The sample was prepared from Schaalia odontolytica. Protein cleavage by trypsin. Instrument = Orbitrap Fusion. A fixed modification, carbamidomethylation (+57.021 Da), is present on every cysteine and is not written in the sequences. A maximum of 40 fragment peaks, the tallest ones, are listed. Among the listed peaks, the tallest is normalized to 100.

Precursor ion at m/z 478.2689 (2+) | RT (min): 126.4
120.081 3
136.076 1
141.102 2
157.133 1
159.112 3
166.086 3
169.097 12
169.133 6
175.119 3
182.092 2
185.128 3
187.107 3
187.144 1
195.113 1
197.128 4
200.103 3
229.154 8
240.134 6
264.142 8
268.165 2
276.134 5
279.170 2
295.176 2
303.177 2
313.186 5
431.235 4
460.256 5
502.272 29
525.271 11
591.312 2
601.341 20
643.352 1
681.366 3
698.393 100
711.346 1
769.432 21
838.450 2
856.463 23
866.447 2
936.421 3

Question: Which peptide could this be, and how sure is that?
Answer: VSAPVAQQR
Probability correct: 99%

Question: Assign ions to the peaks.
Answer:
y1 175.119
y2 303.177
y3 431.235
y4 502.272
y5 601.341
y6 698.393
y7 769.432
y8 856.463
b2 187.107
y6-NH3 681.366
y8-H2O 838.450
b2-H2O 169.097
b3-H2O 240.134
a2 159.112
int PV-CO 169.133
int PV 197.128
int AQ 200.103
int APV 268.165

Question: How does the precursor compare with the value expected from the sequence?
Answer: m/z calculated: 478.2696. Resulting error: -1.5 ppm.

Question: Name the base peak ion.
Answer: The peak at m/z 698.393 is the ion y6, which here means the last 6 residues (PVAQQR), charge 1+.

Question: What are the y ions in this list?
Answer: y1, y2, y3, y4, y5, y6, y7 and y8.

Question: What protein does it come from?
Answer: Cell division protein FtsZ (ftsZ, A0A0V8RRM9), residues 328 to 336.